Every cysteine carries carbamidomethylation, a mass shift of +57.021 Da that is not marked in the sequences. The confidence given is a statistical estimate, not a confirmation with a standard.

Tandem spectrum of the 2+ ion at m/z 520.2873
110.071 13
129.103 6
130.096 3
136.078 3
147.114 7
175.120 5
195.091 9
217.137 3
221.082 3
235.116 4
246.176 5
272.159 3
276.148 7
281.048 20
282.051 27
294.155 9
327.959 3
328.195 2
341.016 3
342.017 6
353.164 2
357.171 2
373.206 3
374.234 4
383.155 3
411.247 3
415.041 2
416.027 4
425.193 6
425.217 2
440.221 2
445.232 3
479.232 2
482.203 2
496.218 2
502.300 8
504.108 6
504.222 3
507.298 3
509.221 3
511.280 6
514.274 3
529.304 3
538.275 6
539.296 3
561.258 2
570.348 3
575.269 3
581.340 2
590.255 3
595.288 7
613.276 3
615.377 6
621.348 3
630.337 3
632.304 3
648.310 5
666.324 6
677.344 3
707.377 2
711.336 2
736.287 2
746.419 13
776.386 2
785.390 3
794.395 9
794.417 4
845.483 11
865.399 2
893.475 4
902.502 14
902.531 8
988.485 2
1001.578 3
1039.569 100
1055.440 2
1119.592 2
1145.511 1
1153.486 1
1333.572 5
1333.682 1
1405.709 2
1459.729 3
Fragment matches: y(1) 147.114, y(2) 246.176, y(3) 374.234, y(5) 502.300, y(6) 615.377, y(7) 746.419, y(8) 845.483, y(9) 902.502, b(2) 195.091, b(3) 294.155, b(4) 425.193, b(5) 538.275, b(6) 595.288, b(7) 666.324, b(8) 794.395, b(9) 893.475, b(3)-H2O 276.148, b(8)-H2O 776.386, p-H2O²⁺ 511.280, p 1039.569, imm(H) 110.071
Top candidate: HGVMIGAQVK (confident)
Modifications: none
Elemental formula: C45H78N14O12S
Precursor error: -4.2 ppm
Share of listed intensity explained: 53%
Cleavages seen: 9 of 9
Precursor neutral mass: 1038.560 Da
Order taken from the database: none

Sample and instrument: Source species: Taenia hydatigena. The digestion used trypsin. Mass spectrometer used: TripleTOF 5600.